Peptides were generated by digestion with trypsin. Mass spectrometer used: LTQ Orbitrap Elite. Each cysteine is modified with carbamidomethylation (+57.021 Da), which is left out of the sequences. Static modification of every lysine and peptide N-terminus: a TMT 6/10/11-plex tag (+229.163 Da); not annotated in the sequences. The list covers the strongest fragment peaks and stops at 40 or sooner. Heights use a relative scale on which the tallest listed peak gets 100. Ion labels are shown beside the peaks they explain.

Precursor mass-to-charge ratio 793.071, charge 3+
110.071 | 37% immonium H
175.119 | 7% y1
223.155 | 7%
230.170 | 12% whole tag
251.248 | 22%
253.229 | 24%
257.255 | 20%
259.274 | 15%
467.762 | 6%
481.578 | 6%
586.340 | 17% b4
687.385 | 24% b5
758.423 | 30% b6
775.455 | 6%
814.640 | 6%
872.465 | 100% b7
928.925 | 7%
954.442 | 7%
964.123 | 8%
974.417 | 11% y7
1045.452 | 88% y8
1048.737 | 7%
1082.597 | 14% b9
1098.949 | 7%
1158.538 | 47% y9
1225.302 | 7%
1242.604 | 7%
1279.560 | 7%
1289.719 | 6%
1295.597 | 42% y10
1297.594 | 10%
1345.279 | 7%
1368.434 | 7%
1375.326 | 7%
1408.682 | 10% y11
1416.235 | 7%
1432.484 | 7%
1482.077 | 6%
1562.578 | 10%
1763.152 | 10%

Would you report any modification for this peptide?
Nope.

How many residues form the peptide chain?
19 residues long.

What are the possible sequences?
ALGDTANPLHIAEECLMHR [very strong]

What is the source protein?
Tektin (MGAL_10B037938, A0A8B6HQ37), residues 178 to 196.

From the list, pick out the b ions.
b4, b5, b6, b7 and b9.

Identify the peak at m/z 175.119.
Ion: y1. m/z: 175.119. Corresponds to the last residue (R), charge 1+.